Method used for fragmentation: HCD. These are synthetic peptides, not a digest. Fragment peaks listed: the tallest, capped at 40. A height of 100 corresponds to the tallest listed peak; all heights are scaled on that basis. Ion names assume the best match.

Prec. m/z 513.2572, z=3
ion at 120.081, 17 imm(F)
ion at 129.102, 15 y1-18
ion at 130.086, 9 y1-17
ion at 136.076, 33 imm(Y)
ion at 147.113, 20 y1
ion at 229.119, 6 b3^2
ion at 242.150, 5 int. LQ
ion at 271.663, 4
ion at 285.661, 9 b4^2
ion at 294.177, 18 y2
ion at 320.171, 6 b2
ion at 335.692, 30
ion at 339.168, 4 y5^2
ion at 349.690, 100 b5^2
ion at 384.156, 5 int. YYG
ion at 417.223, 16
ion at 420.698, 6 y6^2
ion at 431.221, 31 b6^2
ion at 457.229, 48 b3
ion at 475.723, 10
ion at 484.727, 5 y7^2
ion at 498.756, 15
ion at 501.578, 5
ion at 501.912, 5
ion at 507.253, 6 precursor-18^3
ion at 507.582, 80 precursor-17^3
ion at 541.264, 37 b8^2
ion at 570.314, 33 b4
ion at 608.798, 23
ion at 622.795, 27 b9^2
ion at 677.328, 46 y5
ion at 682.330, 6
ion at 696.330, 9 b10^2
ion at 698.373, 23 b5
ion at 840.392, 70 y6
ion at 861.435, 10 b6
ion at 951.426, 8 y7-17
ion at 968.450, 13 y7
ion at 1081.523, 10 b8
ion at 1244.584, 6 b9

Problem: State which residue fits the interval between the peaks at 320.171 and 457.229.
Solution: The gap amounts to 137.058; the matching residue is histidine (H) at residue mass 137.059.

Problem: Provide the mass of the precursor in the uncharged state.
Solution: Computed: 1536.750 Da. Method: (m/z − 1.00728) × 3.

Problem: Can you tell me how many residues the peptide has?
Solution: 11 residues.

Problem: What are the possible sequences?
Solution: YRHLQYYGYFK
Chance of being right: 99%
Other candidates: -